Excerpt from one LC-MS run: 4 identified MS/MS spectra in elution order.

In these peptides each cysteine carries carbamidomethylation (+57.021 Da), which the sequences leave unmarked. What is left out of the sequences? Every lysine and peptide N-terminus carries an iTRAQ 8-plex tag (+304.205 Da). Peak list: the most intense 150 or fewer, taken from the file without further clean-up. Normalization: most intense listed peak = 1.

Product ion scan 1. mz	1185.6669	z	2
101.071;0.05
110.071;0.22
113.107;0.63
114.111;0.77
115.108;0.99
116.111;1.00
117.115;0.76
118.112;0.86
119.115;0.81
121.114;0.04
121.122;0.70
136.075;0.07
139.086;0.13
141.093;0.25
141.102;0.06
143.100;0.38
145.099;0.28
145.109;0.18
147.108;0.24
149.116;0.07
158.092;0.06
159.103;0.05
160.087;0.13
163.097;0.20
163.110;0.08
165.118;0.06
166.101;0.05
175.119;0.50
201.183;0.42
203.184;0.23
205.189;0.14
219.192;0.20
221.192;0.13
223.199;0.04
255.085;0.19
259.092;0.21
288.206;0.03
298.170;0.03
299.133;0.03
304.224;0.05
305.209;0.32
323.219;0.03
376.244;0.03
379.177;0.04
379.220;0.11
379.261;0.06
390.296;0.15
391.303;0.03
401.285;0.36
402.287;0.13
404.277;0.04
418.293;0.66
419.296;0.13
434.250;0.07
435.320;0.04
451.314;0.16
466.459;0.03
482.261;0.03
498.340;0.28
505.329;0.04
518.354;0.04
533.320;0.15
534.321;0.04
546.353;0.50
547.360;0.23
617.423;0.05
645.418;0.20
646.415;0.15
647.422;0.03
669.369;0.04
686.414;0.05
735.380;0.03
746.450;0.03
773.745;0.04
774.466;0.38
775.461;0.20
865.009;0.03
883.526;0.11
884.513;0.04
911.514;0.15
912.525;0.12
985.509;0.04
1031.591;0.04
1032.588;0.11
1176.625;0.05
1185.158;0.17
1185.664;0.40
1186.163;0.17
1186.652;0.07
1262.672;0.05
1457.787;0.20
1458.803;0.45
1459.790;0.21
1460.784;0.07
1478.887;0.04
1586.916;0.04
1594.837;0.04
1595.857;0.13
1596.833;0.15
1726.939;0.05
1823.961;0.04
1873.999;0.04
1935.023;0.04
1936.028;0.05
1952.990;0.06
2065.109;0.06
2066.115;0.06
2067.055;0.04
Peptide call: IQVEHPVTEMITGIDLIR with an M+2 precursor
Estimated confidence: 0.99
Neutral mass: 2369.319 Da (M+2 peak)
Residues whose order the peaks leave open: P6-E9, M10-T12, G13-D15
Matched peaks:
m/z 175.119: y1+
m/z 288.206: y2+
m/z 401.285: y3+
m/z 686.414: y6+
m/z 1031.591: y9+
m/z 1457.787: y13+
m/z 1594.837: y14+
m/z 418.293: b1+
m/z 546.353: b2+
m/z 645.418: b3+
m/z 774.466: b4+
m/z 911.514: b5+
m/z 669.369: b9++
m/z 158.092: y1-NH3+
m/z 883.526: y8-NH3+
m/z 390.296: a1+
m/z 518.354: a2+
m/z 617.423: a3+
m/z 101.071: Imm-Q
m/z 110.071: Imm-H
m/z 305.209: whole tag
m/z 113.107: tag reporter
m/z 114.111: tag reporter
m/z 115.108: tag reporter
m/z 116.111: tag reporter
m/z 117.115: tag reporter
m/z 118.112: tag reporter
m/z 119.115: tag reporter
m/z 121.114: tag reporter
m/z 121.122: tag reporter
m/z 391.303: a1+ isotope
m/z 402.287: y3+ isotope
m/z 419.296: b1+ isotope
m/z 547.360: b2+ isotope
m/z 646.415: b3+ isotope
m/z 647.422: b3+ 2nd isotope
m/z 912.525: b5+ isotope
m/z 1032.588: y9+ isotope
m/z 1458.803: y13+ isotope

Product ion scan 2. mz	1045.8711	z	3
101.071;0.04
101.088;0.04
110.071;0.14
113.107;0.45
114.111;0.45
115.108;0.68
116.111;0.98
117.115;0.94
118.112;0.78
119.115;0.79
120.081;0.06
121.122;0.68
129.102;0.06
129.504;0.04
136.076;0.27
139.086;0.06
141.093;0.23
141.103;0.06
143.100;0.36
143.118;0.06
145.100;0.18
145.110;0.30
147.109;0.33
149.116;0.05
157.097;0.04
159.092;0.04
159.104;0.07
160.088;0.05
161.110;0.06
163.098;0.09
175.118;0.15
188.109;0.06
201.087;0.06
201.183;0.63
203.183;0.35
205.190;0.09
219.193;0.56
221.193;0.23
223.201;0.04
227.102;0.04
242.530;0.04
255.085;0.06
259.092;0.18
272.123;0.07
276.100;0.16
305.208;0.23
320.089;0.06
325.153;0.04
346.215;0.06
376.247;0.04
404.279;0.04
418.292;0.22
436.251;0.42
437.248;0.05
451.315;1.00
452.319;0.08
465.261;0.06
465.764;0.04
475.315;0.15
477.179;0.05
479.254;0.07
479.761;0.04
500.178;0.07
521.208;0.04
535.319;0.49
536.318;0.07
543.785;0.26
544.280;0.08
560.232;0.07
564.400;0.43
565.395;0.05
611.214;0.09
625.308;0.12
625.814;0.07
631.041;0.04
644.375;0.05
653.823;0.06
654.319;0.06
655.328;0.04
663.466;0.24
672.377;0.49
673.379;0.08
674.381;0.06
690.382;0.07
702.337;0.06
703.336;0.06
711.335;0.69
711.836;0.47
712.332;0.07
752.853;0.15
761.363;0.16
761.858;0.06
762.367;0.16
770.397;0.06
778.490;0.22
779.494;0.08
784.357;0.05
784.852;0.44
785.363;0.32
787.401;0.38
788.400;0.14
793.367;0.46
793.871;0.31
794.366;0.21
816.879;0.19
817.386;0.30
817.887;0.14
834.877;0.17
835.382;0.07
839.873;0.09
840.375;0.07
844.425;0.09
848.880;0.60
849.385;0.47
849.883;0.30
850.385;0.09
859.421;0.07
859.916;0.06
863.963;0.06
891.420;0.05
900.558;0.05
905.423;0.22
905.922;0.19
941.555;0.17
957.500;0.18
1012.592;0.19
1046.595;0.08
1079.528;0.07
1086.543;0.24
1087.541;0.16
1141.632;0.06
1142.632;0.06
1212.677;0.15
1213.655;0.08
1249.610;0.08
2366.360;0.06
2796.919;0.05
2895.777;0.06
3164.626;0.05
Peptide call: MVHN[Deamidated]GIEYGDM[Oxidation]QLIAEAYDVLK with an M+1 precursor
Estimated confidence: 0.90
Neutral mass: 3134.591 Da (M+1 peak)
Residues whose order the peaks leave open: none
Matched peaks:
m/z 451.315: y1+
m/z 564.400: y2+
m/z 663.466: y3+
m/z 778.490: y4+
m/z 941.555: y5+
m/z 1012.592: y6+
m/z 1141.632: y7+
m/z 1212.677: y8+
m/z 436.251: b1+
m/z 535.319: b2+
m/z 672.377: b3+
m/z 787.401: b4+
m/z 844.425: b5+
m/z 957.500: b6+
m/z 479.254: b6++
m/z 1086.543: b7+
m/z 543.785: b7++
m/z 1249.610: b8+
m/z 625.308: b8++
m/z 653.823: b9++
m/z 711.335: b10++
m/z 784.852: b11++
m/z 848.880: b12++
m/z 905.423: b13++
m/z 702.337: b10-H2O++
m/z 839.873: b12-H2O++
m/z 644.375: a3+
m/z 201.087: AE internal
m/z 272.123: AEA internal
m/z 276.100: M[Oxidation]Q internal
m/z 320.089: GDM[Oxidation] internal
m/z 101.071: Imm-Q
m/z 110.071: Imm-H
m/z 136.076: Imm-Y
m/z 305.208: whole tag
m/z 113.107: tag reporter
m/z 114.111: tag reporter
m/z 115.108: tag reporter
m/z 116.111: tag reporter
m/z 117.115: tag reporter
m/z 118.112: tag reporter
m/z 119.115: tag reporter
m/z 121.122: tag reporter
m/z 452.319: y1+ isotope
m/z 536.318: b2+ isotope
m/z 625.814: b8++ isotope
m/z 654.319: b9++ isotope
m/z 673.379: b3+ isotope
m/z 674.381: b3+ 2nd isotope
m/z 711.836: b10++ isotope
m/z 712.332: b10++ 2nd isotope
m/z 779.494: y4+ isotope
m/z 788.400: b4+ isotope
m/z 840.375: b12-H2O++ isotope
m/z 849.385: b12++ isotope
m/z 849.883: b12++ 2nd isotope
m/z 850.385: b12++ 3rd isotope
m/z 905.922: b13++ isotope
m/z 1087.541: b7+ isotope
m/z 1142.632: y7+ isotope

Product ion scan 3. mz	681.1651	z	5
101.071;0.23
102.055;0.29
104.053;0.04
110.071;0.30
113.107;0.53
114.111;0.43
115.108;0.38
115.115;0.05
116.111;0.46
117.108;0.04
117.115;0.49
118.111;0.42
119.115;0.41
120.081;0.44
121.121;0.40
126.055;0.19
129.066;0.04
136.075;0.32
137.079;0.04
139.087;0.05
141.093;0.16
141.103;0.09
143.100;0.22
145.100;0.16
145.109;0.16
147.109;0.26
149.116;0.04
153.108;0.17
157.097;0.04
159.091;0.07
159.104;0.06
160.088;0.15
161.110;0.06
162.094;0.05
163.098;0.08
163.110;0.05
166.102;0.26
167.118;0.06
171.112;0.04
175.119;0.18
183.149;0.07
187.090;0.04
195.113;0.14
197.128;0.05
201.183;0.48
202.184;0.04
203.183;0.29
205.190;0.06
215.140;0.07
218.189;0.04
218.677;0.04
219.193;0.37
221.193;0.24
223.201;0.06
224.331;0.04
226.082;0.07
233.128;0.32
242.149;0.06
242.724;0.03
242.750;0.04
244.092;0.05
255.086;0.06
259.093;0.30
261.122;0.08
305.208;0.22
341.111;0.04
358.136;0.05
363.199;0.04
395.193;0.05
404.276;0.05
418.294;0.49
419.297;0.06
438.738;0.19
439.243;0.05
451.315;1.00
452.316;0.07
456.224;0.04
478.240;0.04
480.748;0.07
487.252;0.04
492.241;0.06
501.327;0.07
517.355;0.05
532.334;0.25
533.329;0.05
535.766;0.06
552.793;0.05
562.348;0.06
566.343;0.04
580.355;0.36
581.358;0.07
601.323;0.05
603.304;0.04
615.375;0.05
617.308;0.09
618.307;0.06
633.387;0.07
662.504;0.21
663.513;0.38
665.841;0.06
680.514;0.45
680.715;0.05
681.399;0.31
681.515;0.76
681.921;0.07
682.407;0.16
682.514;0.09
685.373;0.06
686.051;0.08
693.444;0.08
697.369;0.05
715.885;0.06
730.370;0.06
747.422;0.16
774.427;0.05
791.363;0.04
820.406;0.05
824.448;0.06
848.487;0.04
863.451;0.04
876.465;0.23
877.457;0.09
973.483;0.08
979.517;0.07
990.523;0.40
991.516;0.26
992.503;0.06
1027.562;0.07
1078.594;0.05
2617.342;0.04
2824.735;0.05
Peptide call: LNTNENPYPPPAEIFAHLQEQLEK with an M+1 precursor
Estimated confidence: 0.90
Neutral mass: 3400.789 Da (M+1 peak)
Residues whose order the peaks leave open: P7-P9, P10-L18, Q19-Q21
Matched peaks:
m/z 451.315: y1+
m/z 580.355: y2+
m/z 693.444: y3+
m/z 1078.594: y6+
m/z 1027.562: y15++
m/z 685.373: y15+++
m/z 418.294: b1+
m/z 532.334: b2+
m/z 633.387: b3+
m/z 747.422: b4+
m/z 876.465: b5+
m/z 990.523: b6+
m/z 562.348: y2-H2O+
m/z 615.375: b3-H2O+
m/z 973.483: b6-NH3+
m/z 358.136: NEN internal
m/z 363.199: PPPA internal
m/z 492.241: PPPAE internal
m/z 101.071: Imm-Q
m/z 102.055: Imm-E
m/z 110.071: Imm-H
m/z 136.075: Imm-Y
m/z 305.208: whole tag
m/z 113.107: tag reporter
m/z 114.111: tag reporter
m/z 115.108: tag reporter
m/z 115.115: tag reporter
m/z 116.111: tag reporter
m/z 117.108: tag reporter
m/z 117.115: tag reporter
m/z 118.111: tag reporter
m/z 119.115: tag reporter
m/z 121.121: tag reporter
m/z 137.079: Imm-Y isotope
m/z 419.297: b1+ isotope
m/z 452.316: y1+ isotope
m/z 581.358: y2+ isotope

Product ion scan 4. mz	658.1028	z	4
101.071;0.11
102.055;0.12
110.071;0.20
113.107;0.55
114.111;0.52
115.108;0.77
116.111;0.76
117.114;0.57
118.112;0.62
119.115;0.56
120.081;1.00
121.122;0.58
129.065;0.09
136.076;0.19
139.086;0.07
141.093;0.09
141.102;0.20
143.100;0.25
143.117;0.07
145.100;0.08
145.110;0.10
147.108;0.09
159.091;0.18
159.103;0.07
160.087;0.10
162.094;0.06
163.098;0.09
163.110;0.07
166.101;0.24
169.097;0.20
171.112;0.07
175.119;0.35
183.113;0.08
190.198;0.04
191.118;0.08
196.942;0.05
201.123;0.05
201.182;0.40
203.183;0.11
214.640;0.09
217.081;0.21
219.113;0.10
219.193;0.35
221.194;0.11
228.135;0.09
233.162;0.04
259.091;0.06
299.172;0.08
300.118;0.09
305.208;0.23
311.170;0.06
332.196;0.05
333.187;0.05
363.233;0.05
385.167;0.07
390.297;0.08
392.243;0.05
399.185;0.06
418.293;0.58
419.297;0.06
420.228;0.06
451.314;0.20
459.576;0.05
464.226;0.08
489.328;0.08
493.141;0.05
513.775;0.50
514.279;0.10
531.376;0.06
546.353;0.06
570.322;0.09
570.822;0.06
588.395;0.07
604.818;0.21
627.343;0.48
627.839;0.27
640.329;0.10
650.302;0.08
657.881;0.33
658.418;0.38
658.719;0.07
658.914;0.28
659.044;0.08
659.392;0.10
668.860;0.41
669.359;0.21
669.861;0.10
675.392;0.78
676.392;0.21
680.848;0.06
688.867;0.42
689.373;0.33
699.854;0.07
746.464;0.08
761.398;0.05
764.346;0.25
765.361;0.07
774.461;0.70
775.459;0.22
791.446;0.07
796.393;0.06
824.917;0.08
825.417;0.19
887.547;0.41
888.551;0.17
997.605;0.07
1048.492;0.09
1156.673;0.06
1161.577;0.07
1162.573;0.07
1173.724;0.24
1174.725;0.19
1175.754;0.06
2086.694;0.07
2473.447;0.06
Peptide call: LLGHN[Deamidated]GEINTLLGNINWMSAR with an M+1 precursor
Estimated confidence: 0.90
Neutral mass: 2628.382 Da (M+1 peak)
Residues whose order the peaks leave open: N5-E7, T10-L11, G13-I15, S19-A20
Matched peaks:
m/z 175.119: y1+
m/z 333.187: y3+
m/z 464.226: y4+
m/z 650.302: y5+
m/z 764.346: y6+
m/z 1048.492: y9+
m/z 1161.577: y10+
m/z 418.293: b1+
m/z 531.376: b2+
m/z 588.395: b3+
m/z 363.233: b4++
m/z 513.775: b7++
m/z 570.322: b8++
m/z 627.343: b9++
m/z 668.860: b10-H2O++
m/z 390.297: a1+
m/z 102.055: Imm-E
m/z 110.071: Imm-H
m/z 159.091: Imm-W
m/z 113.107: tag reporter
m/z 114.111: tag reporter
m/z 115.108: tag reporter
m/z 116.111: tag reporter
m/z 117.114: tag reporter
m/z 118.112: tag reporter
m/z 119.115: tag reporter
m/z 121.122: tag reporter
m/z 419.297: b1+ isotope
m/z 514.279: b7++ isotope
m/z 570.822: b8++ isotope
m/z 627.839: b9++ isotope
m/z 669.359: b10-H2O++ isotope
m/z 669.861: b10-H2O++ 2nd isotope
m/z 1162.573: y10+ isotope

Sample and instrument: The sample under study is from Microcystis aeruginosa. Conditions of this sample: strain: FACHB-905; material: cells; medium: BG-11 with varied phosphorus; time: 7 days; mixed conditions: phosphorus 5.4 mg/L (2 replicates), 0.054 mg/L (3 replicates), 0 mg/L (3 replicates); fraction: SCX fraction 9. The peptides come from proteins digested with trypsin. Spectra were acquired by HCD fragmentation; the instrument was Q Exactive HF.